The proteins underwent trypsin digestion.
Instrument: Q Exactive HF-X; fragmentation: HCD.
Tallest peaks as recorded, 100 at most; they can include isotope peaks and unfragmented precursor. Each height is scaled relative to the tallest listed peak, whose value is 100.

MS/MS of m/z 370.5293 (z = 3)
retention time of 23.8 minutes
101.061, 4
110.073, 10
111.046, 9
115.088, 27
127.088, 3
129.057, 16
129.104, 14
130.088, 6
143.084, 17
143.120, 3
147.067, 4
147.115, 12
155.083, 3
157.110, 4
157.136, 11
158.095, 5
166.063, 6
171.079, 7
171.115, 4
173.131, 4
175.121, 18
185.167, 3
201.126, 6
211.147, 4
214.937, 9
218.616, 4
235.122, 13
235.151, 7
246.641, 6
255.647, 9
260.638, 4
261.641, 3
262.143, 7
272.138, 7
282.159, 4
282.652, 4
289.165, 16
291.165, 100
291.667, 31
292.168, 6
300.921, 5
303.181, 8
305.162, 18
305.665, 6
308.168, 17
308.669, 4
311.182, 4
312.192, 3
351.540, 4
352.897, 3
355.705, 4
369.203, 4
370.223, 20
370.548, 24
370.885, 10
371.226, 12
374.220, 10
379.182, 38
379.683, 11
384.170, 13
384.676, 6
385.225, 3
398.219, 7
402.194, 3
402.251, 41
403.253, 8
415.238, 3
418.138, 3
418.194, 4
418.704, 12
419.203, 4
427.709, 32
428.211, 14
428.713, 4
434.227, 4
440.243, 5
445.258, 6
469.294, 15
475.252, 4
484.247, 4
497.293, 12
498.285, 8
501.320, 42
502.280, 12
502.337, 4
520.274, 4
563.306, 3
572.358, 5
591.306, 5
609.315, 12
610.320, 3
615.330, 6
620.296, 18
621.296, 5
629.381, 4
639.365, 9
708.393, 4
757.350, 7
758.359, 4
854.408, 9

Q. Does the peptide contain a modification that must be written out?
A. No, there is none to report.

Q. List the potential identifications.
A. AALPHGEATDK [99%]

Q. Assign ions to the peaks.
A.
110.073,immonium H
115.088,a(2)
129.104,y(1)-18
130.088,y(1)-17
143.084,b(2)
147.115,y(1)
262.143,y(2)
379.182,y(7)^2
379.683,y(7)^2+i
418.704,y(8)-18^2
419.203,y(8)-18^2+i
427.709,y(8)^2
428.211,y(8)^2+i
428.713,y(8)^2+2i
434.227,y(4)
484.247,y(9)^2
620.296,y(6)
621.296,y(6)+i
757.350,y(7)
758.359,y(7)+i
854.408,y(8)

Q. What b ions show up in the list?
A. b2.